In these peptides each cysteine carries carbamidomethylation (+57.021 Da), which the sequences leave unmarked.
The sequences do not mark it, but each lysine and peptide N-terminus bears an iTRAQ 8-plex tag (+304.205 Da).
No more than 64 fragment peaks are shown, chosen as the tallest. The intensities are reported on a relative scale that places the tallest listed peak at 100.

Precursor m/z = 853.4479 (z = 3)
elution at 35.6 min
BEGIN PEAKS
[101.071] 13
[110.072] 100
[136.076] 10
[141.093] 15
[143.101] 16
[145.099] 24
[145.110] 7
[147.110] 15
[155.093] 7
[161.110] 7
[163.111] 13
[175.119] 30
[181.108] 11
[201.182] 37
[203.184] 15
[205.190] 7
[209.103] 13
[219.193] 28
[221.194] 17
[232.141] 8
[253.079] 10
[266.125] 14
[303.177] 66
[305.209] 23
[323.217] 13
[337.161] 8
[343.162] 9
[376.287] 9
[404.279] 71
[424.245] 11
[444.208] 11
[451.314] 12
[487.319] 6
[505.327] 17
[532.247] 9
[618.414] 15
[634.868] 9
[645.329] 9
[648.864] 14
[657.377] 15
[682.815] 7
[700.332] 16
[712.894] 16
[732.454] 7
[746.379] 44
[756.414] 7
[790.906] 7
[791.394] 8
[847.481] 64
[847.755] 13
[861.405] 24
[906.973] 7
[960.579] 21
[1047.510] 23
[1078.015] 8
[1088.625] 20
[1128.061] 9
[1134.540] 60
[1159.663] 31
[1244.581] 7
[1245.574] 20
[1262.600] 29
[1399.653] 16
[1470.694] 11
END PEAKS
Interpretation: VTINDIQAHQSSVDTLNDAGR, 90%
Calculated monoisotopic mass: 2557.3039 Da | Precursor mass error: +7.0 ppm | Intensity explained: 69% | Bonds covered: 17 of 20 | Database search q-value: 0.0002 | Protein match: Dystonin (C7M84_001424, A0A423TTR8) | Residues whose order the peaks leave open: I6-Q7, S12-V13, N17-D18
What each peak is:
immonium H: 110.072
b1: 404.279
y3: 303.177
b5: 847.481
y11: 1134.540
y7: 746.379
b8: 1159.663
y1: 175.119
y12: 1262.600
y8: 861.405
y10: 1047.510
y12-NH3: 1245.574
b7: 1088.625
b2: 505.327
b10²⁺: 712.894
y13²⁺: 700.332
y13: 1399.653
b3: 618.414
int. HQ: 266.125
b9²⁺: 648.864
int. AH: 209.103
immonium Q: 101.071
int. AH-CO: 181.108
y14: 1470.694
int. TIND: 444.208
a1: 376.287
y6: 645.329
int. IND: 343.162
y5: 532.247
y20²⁺: 1078.015
int. QAH: 337.161
y2: 232.141
b4: 732.454
b11²⁺: 756.414
b14²⁺: 906.973
y12-H2O: 1244.581
b2-H2O: 487.319

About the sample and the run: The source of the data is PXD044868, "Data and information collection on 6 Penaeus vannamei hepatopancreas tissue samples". The sample comes from Penaeus vannamei. Experimental condition: material: hepatopancreas; treatment: white spot syndrome virus infection; time: 12 h post infection. Enzymatic digestion was performed using trypsin. Acquisition instrument: Q Exactive HF.